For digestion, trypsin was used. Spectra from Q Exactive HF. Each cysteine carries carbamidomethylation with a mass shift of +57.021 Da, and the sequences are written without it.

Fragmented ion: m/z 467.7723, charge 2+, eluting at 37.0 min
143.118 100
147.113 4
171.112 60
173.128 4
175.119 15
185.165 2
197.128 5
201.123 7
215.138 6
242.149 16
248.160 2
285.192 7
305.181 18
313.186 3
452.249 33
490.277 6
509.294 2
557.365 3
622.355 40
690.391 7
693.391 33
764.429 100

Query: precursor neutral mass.
933.530 Da; that is (m/z − 1.00728) times 2.

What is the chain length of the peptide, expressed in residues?
10 residues.

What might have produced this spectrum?
AVAAGIFGTK - high

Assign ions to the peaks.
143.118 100 a2
147.113 4 y1
171.112 60 b2
173.128 4 ?
175.119 15 ?
185.165 2 ?
197.128 5 ?
201.123 7 ?
215.138 6 ?
242.149 16 b3
248.160 2 y2
285.192 7 a4
305.181 18 y3
313.186 3 b4
452.249 33 y4
490.277 6 ?
509.294 2 ?
557.365 3 ?
622.355 40 y6
690.391 7 ?
693.391 33 y7
764.429 100 y8